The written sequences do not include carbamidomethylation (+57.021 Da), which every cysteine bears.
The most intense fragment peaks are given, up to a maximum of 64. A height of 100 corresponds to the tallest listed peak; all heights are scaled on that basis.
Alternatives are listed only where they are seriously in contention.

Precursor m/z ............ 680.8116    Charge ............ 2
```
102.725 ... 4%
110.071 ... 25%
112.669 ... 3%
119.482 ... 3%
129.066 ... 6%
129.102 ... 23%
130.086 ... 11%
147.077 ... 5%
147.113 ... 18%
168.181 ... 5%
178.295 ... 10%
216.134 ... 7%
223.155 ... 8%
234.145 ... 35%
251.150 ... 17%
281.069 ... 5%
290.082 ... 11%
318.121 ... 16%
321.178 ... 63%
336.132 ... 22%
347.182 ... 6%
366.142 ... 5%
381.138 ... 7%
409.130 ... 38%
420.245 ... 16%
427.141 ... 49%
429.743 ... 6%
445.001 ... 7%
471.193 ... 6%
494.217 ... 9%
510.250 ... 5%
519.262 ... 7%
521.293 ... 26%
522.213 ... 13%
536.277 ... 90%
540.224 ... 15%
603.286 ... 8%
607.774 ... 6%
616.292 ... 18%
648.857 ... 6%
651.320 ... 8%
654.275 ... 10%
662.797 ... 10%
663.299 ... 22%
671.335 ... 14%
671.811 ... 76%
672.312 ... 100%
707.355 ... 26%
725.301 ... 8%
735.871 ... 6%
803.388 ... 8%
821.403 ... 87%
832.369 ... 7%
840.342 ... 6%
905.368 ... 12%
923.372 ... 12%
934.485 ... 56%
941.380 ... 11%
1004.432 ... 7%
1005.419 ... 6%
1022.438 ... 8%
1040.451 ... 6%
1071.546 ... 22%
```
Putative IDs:
1. ECHLNADTVSSK, confident
Mods: only the fixed ones
Theoretical neutral mass: 1359.6089 Da
Precursor error: -0.2 ppm
Protein match: AP-2 complex subunit beta (AP2B1, P63010)
Protein positions: 856-867
Stretches of unproven order: none
What each peak is: {"672.312": "parent-H2O++ iso1", "536.277": "y10++", "821.403": "y8", "671.811": "parent-H2O++", "321.178": "y3", "934.485": "y9", "427.141": "b3", "409.130": "b3-H2O", "234.145": "y2", "521.293": "y5", "707.355": "y7", "110.071": "Imm-H", "129.102": "y1-H2O", "1071.546": "y10", "147.113": "y1", "616.292": "y11++", "251.150": "int(HL)", "420.245": "y4", "540.224": "b4", "522.213": "b4-H2O", "923.372": "b8-H2O", "941.380": "b8", "290.082": "b2", "130.086": "y1-NH3", "654.275": "b5", "803.388": "y8-H2O", "725.301": "b6", "223.155": "int(HL-CO)", "1022.438": "b9-H2O", "216.134": "y2-H2O", "471.193": "b8++", "607.774": "y11-NH3++", "1040.451": "b9"}

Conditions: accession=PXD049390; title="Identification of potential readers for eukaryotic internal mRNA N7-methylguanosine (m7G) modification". Sample species: Homo sapiens. Conditions of this sample: strain: HepG2; material: cell lysate; extract: biotinylated RNA probe streptavidin pull-down; fraction: gel band 03. Protein digestion was performed with trypsin. Mass spectrometer: Orbitrap Fusion Lumos.